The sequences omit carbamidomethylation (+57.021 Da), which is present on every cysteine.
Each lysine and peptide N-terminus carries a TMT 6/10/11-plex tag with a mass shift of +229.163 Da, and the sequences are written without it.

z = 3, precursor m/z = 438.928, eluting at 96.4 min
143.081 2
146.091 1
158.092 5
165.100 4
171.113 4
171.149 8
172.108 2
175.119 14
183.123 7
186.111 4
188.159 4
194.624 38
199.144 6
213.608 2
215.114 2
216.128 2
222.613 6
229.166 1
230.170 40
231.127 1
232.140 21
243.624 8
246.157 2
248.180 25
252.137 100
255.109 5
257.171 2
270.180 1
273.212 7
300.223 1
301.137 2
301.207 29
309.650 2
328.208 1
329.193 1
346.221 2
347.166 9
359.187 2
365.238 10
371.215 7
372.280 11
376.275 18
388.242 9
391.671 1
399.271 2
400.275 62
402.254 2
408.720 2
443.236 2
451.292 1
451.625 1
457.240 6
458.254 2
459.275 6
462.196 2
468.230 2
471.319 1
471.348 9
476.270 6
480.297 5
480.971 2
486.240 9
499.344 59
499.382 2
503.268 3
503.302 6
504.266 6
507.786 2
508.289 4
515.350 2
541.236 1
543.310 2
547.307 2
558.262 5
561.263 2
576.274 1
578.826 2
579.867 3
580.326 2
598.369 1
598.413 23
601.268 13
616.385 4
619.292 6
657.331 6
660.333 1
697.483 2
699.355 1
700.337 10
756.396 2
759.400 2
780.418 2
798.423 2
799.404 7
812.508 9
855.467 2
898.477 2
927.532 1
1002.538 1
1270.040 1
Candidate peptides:
  AVVVVDDRGR: 99%
Formula: C53[13C]4H100N17[15N]O17
Theoretical neutral mass: 1313.7618 Da
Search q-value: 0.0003
Protein match: Paraspeckle component 1 (PSPC1, Q8WXF1)
Residues: 185-194
Measured neutral mass: 1313.762 Da
Order taken from the database: none
What each peak is:
y1-NH3	158.092
int. VV-CO	171.149
y1	175.119
y3-NH3^2	186.111
y3^2	194.624
int. VV	199.144
y2-NH3	215.114
whole tag	230.170
y2	232.140
y4-NH3^2	243.624
y4^2	252.137
a1	273.212
y5-NH3^2	301.137
b1	301.207
y5^2	309.650
y6^2	359.187
y3-NH3	371.215
a2	372.280
y3	388.242
b2	400.275
y7^2	408.720
y8^2	458.254
a3	471.348
y4-NH3	486.240
b3	499.344
y4	503.268
y9^2	507.786
b4	598.413
y5-NH3	601.268
b5	697.483
y6-H2O	699.355
y6-NH3	700.337
y7-H2O	798.423
y7-NH3	799.404
b6	812.508
y8-NH3	898.477
b7	927.532

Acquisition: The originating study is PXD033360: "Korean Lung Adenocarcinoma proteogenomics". The sample was prepared from Homo sapiens. Experimental condition: material: lung tissue; clinical group: never-smoker lung adenocarcinoma without EGFR or ALK alteration; extract: tryptic peptides, high-pH reversed-phase fraction, global proteome; fraction: 15. The sample was digested using trypsin. Fragmentation was carried out by HCD, with Q Exactive as the instrument.